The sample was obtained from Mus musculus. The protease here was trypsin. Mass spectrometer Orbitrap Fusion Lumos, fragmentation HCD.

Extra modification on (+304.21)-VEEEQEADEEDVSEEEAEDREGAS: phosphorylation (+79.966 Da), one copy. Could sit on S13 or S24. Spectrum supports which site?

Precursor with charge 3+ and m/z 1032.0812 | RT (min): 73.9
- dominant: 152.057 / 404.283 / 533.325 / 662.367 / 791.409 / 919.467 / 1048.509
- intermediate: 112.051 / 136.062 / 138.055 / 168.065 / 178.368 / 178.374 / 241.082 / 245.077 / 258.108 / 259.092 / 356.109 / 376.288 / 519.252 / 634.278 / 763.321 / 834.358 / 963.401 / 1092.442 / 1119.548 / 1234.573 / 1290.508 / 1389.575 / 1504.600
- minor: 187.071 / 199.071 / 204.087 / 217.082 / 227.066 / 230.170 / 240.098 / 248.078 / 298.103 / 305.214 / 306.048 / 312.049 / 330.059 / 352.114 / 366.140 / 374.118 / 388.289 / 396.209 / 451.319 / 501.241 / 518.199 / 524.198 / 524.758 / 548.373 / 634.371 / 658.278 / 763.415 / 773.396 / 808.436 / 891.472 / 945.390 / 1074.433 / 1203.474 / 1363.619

Modification site S13, peptide (+304.21)-VEEEQEADEEDVS(+79.97)EEEAEDREGAS. Localization to S13 is in line with y5 at 519.252, y6 at 634.278 and y8 at 834.358; localization to S24 is not.

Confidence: confident
Explained peaks:
- internal AD, 187.071
- internal DE-CO, 217.082
- internal DE-H2O, 227.066
- internal EQ-H2O, 240.098
- internal EE-H2O, 241.082
- internal DE, 245.077
- internal EQ, 258.108
- internal EE, 259.092
- intact tag, 305.214
- internal DEE-H2O, 356.109
- internal DEE, 374.118
- a1, 376.288
- b1, 404.283
- y5-H2O, 501.241
- y5, 519.252
- b2, 533.325
- y6, 634.278
- a3, 634.371
- b3, 662.367
- y7, 763.321
- a4, 763.415
- b4-H2O, 773.396
- b4, 791.409
- y8, 834.358
- a5, 891.472
- b5, 919.467
- y9-H2O, 945.390
- y9, 963.401
- b6, 1048.509
- y10-H2O, 1074.433
- y10, 1092.442
- b7, 1119.548
- y11-H2O, 1203.474
- b8, 1234.573
- y12-H3PO4, 1290.508
- b9, 1363.619
- y13-H3PO4, 1389.575
- y14-H3PO4, 1504.600